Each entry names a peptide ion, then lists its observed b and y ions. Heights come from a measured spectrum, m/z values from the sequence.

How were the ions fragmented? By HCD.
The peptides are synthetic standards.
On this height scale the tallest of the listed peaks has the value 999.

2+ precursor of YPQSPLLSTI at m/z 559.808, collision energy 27
132.102	644	y1
233.150	999	y2
261.123	55	b2
320.182	89	y3
476.214	54	b4
573.267	49	b5
686.351	313	b6
799.435	269	b7
886.467	107	b8
987.515	85	b9

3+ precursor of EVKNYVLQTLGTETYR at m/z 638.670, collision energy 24
175.119	15	y1
229.118	20	b2
335.164	5	y5 2+
338.182	21	y2
367.198	22	b6 2+
420.217	41	y7 2+
423.740	26	b7 2+
439.230	56	y3
470.740	34	y8 2+
487.769	68	b8 2+
534.770	37	y9 2+
538.293	115	b9 2+
568.273	78	y4
591.312	22	y10 2+
594.835	13	b10 2+
623.346	8	b11 2+
634.320	52	b5
669.320	148	y5
726.342	999	y6
733.388	127	b6
839.426	254	y7
843.446	30	y14 2+
846.472	90	b7
940.473	299	y8
974.531	49	b8
1068.532	81	y9
1075.578	62	b9
1181.616	15	y10

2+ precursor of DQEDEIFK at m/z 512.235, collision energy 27
147.113	238	y1
244.093	451	b2
294.181	379	y2
373.135	42	b3
407.265	107	y3
454.722	34	y7 2+
488.162	13	b4
536.308	111	y4
617.205	35	b5
651.335	356	y5
730.289	18	b6
780.377	999	y6

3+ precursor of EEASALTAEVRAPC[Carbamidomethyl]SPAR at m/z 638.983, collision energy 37
175.119	465	y1
259.092	49	b2
343.209	42	y3
507.269	375	y9 2+
571.790	87	y10 2+
607.309	318	y11 2+
657.833	999	y12 2+
687.324	179	y6
714.375	762	y13 2+
749.893	527	y14 2+
758.361	233	y7
793.409	718	y15 2+
828.928	578	y16 2+

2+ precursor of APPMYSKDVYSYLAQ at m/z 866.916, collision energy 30
147.076	985	y1
169.097	999	b2
218.114	425	y2
266.150	239	b3
331.198	125	y3
397.190	340	b4
560.254	519	b5
576.773	149	b10 2+
620.289	280	b11 2+
701.821	286	b12 2+
744.356	223	y6
758.363	304	b13 2+
890.408	182	b8
989.476	375	b9
1152.539	277	b10
1239.571	354	b11
1402.635	292	b12
1515.719	201	b13

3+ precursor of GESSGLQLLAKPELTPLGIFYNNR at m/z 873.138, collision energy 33
175.119	83	y1
187.071	262	b2
274.103	80	b3
289.162	39	y2
357.172	23	y5 2+
403.205	93	y3
418.157	41	b5
531.241	80	b6
547.293	349	y9 2+
566.268	235	y4
597.817	63	y10 2+
659.299	55	b7
713.337	535	y5
767.407	105	y13 2+
772.384	84	b8
826.421	162	y6
831.454	135	y14 2+
866.973	67	y15 2+
883.442	743	y7
885.468	106	b9
923.515	60	y16 2+
956.505	69	b10
980.057	54	y17 2+
996.526	200	y8
1044.086	64	y18 2+
1093.579	999	y9
1129.139	48	y20 2+
1172.655	35	y21 2+
1194.627	148	y10
1216.171	50	y22 2+
1307.711	45	y11
1436.753	28	y12
1524.827	44	b15
1533.806	371	y13

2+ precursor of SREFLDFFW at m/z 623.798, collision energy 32
205.097	599	y1
244.140	22	b2
317.171	7	b5 2+
352.166	272	y2
373.183	16	b3
374.685	15	b6 2+
448.219	32	b7 2+
499.234	6	y3
520.251	50	b4
633.336	80	b5
748.362	999	b6
895.431	949	b7
1042.499	734	b8

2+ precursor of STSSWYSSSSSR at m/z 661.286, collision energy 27
175.119	145	y1
189.087	248	b2
262.151	48	y2
363.151	58	b4
436.215	82	y4
480.215	74	y8 2+
523.247	260	y5
549.230	56	b5
610.279	788	y6
773.342	999	y7
959.422	329	y8
1046.454	243	y9
1133.486	236	y10

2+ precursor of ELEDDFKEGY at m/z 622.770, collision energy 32
182.081	706	y1
239.103	345	y2
243.134	494	b2
368.145	64	y3
372.177	33	b3
379.671	18	y6 2+
487.203	12	b4
496.240	999	y4
602.230	29	b5
643.309	681	y5
758.336	389	y6
873.362	565	y7
1002.405	450	y8
1006.436	24	b8
1063.458	23	b9
1115.489	25	y9

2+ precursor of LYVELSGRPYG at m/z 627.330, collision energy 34
239.103	29	y2
277.155	999	b2
318.659	10	y6 2+
336.155	258	y3
375.201	12	y7 2+
376.223	128	b3
489.256	4	y9 2+
492.257	33	y4
505.266	78	b4
549.278	310	y5
636.310	748	y6
749.394	738	y7
878.437	867	y8
918.504	40	b8
977.505	871	y9
1140.568	103	y10